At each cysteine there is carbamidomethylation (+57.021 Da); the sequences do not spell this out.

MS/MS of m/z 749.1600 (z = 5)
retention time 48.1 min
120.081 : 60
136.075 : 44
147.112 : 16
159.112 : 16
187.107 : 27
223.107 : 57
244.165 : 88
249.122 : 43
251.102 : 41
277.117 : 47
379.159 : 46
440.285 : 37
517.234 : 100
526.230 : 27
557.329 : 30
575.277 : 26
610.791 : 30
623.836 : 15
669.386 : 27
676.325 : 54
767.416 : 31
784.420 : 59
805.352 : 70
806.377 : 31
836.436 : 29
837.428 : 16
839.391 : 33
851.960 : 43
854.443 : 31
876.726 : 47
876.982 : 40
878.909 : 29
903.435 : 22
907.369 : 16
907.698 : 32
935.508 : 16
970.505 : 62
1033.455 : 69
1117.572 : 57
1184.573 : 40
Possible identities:
1) VNVHGIFSVSSASLVEVHKSEENEEPMETDQNAK selected as M+1 (weak)
Measured neutral mass: 3740.764 Da (M+1 peak)
Ions assigned: {"Imm-F": 120.081, "y1": 147.112, "y9^2": 517.234, "y5": 575.277, "y6": 676.325, "b7": 767.416, "b8-H2O": 836.436, "b8-NH3": 837.428, "b8": 854.443, "b25^3": 903.435, "b9-H2O": 935.508, "y9": 1033.455}

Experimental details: The sample was taken from Homo sapiens. The protease here was trypsin. The method of fragmentation was HCD.